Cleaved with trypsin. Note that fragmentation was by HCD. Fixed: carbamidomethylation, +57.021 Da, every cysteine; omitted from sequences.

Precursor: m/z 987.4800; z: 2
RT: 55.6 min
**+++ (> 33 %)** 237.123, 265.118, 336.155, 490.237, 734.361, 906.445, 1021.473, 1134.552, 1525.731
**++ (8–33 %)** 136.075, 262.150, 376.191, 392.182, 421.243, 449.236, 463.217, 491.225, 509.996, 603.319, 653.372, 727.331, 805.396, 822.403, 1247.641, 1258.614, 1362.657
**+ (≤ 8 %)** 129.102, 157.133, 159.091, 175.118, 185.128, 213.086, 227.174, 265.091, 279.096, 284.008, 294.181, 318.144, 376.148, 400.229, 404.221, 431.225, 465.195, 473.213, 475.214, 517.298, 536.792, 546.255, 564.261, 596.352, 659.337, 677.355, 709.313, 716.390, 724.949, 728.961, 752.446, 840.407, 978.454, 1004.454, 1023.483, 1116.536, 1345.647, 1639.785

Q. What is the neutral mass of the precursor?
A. 1972.945 Da, the result of (m/z minus 1.00728) times 2.

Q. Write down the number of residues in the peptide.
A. Number of residues: 17.

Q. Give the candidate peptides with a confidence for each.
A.
- TYAIYDLLDTAMINNSR	0.90

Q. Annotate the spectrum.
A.
  336.155 b(3)
  1021.473 y(9)
  265.118 b(2)
  1134.552 y(10)
  1525.731 y(13)
  906.445 y(8)
  490.237 y(4)
  734.361 y(6)
  237.123 a(2)
  1362.657 y(12)
  805.396 y(7)
  603.319 y(5)
  1247.641 y(11)
  449.236 b(4)
  376.191 y(3)
  136.075 immonium Y
  392.182 internal IYD
  421.243 a(4)
  822.403 b(7)-H2O
  463.217 internal AIYD
  727.331 b(6)
  262.150 y(2)
  157.133 internal AI-CO
  1004.454 y(9)-NH3
  840.407 b(7)
  185.128 internal AI
  227.174 internal LL
  175.118 y(1)
  709.313 b(6)-H2O
  1345.647 y(12)-NH3
  318.144 b(3)-H2O
  473.213 y(4)-NH3
  1116.536 y(10)-H2O
  431.225 b(4)-H2O
  279.096 internal YD

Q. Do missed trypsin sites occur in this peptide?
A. There are none.

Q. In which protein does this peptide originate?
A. GPI-anchor transamidase component PIGT (PIGT, Q969N2), residues 314 to 330.

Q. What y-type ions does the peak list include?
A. y1, y2, y3, y4, y5, y6, y7, y8, y9, y10, y11, y12 and y13.

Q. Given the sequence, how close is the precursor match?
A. The error is -5.6 ppm relative to the theoretical m/z of 987.4855.